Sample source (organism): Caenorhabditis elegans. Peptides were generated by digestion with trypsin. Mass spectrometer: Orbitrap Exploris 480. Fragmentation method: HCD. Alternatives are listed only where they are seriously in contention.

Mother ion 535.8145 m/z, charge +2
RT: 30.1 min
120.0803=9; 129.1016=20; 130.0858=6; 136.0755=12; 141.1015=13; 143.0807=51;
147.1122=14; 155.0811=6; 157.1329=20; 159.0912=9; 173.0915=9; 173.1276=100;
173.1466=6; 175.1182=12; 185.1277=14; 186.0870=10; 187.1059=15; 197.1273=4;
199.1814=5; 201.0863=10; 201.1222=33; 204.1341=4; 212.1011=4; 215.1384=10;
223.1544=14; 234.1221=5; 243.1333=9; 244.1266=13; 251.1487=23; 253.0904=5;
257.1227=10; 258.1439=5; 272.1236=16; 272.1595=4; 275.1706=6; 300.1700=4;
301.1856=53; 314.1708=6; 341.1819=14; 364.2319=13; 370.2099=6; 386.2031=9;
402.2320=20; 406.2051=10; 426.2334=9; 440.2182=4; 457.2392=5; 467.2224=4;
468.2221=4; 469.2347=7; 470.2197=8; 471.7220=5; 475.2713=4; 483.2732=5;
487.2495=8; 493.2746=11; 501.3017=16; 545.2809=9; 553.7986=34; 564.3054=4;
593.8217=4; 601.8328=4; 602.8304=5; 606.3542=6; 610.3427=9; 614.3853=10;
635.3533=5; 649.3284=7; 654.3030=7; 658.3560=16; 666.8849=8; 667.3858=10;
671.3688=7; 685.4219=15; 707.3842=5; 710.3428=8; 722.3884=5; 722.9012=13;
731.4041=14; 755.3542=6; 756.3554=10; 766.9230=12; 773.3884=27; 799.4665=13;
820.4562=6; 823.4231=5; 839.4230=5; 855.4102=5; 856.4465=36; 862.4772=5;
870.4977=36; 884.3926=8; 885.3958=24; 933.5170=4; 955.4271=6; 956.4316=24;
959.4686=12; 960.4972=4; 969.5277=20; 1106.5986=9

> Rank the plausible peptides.
SIANAIVTPGK (0.99)

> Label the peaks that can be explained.
y1+ 147.1122, y2+ 204.1341, y3+ 301.1856, y4+ 402.2320, y5+ 501.3017, y6+ 614.3853, y7+ 685.4219, y8+ 799.4665, y9+ 870.4977, b2+ 201.1222, b3+ 272.1595, b4+ 386.2031, b5+ 457.2392, y1-H2O+ 129.1016, y1-NH3+ 130.0858, y2-NH3+ 187.1059, a2+ 173.1276, ANA internal 257.1227, IANA internal 370.2099

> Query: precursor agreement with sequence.
Calculated m/z: 535.8139; error: +1.2 ppm.

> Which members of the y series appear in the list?
y1, y2, y3, y4, y5, y6, y7, y8 and y9.